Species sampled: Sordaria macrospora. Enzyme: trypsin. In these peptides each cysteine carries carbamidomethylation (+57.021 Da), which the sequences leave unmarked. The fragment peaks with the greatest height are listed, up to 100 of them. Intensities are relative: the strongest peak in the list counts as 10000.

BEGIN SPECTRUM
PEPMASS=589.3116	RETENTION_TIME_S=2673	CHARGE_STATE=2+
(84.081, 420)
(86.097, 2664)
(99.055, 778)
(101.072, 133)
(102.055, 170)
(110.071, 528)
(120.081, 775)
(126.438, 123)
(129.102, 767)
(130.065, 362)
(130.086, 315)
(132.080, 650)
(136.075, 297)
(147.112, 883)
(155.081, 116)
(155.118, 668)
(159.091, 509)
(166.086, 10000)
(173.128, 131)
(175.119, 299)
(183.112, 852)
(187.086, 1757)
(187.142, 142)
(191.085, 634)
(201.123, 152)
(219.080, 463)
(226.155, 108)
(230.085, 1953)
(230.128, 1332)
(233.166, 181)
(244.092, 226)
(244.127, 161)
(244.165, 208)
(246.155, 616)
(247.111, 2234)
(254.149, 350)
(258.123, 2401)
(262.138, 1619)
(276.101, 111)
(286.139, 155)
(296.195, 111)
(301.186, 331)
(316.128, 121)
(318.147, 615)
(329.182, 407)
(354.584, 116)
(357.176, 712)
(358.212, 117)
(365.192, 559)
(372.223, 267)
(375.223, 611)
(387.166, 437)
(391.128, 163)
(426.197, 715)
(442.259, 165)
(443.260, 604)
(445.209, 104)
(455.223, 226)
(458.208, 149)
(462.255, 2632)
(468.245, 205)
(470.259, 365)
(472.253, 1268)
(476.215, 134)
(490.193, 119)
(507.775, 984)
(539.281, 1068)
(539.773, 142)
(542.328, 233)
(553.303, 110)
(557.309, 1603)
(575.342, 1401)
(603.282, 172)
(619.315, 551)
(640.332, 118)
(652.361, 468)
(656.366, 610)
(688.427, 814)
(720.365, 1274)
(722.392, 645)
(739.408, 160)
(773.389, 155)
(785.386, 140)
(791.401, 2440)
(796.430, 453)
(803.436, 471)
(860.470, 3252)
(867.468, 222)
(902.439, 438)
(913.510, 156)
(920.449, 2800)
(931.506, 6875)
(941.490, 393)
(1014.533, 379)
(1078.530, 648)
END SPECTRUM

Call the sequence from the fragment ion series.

For precursor m/z 589.3116 and charge 2+: neutral mass 1176.609 Da.

Start at 19.018 (water plus a proton) and follow the y series from the C-terminus:
y1 147.112: +128.094 = K
y2 262.138: +115.026 = D
y3 375.223: +113.085 = L/I
y4 462.255: +87.032 = S
y5 575.342: +113.087 = L/I
y6 688.427: +113.085 = L/I
y8 860.470: +172.043 = possibly D + G (order not shown)
y9 931.506: +71.036 = A
y10 1078.530: +147.024 = M(+15.99)
From the final y ion to the whole peptide (MH+): 99.09 = V

The b series goes from the N-terminus, and its starting value is a proton (1.007):
b2 247.111: +246.104 = possibly M(+15.99) + V (order not shown)
b3 318.147: +71.036 = A
b5 490.193: +172.046 = possibly D + G (order not shown)
b6 603.282: +113.089 = L/I

These steps get as far as VM[Oxidation]A<gap 172.046>LLSLDK, leaving the gaps open. Each L may be isoleucine.

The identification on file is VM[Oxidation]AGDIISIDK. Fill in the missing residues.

172.046 = GD (calculated 172.048)
Peptide mass: 1176.606 Da (calculated).

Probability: 0.99
Ions assigned: 147.112 -> y1, 262.138 -> y2, 375.223 -> y3, 462.255 -> y4, 575.342 -> y5, 688.427 -> y6, 860.470 -> y8, 931.506 -> y9, 1078.530 -> y10, 539.773 -> y10²⁺, 247.111 -> b2, 318.147 -> b3, 490.193 -> b5, 603.282 -> b6, 129.102 -> y1-H2O, 130.086 -> y1-NH3, 244.127 -> y2-H2O, 913.510 -> y9-H2O, 507.775 -> y10-CH4SO²⁺, 183.112 -> b2-CH4SO, 254.149 -> b3-CH4SO, 426.197 -> b5-CH4SO, 539.281 -> b6-CH4SO, 652.361 -> b7-CH4SO, 785.386 -> b8-H2O, 557.309 -> precursor-CH4SO²⁺, 244.092 -> internal AGD, 276.101 -> internal M[Oxidation]AG, 286.139 -> internal GDI, 357.176 -> internal AGDI, 391.128 -> internal M[Oxidation]AGD, 84.081 -> imm K-NH3, 86.097 -> imm L/I
Probably mixed in: INHPIFLAGM[Oxidation]NVAAGPK, 3+, precursor 589.32. Ions: 244.165 -> y2, 301.186 -> y3, 365.192 -> b3, 372.223 -> y4, 443.260 -> y5, 542.328 -> y6, 656.366 -> y7, 722.392 -> b6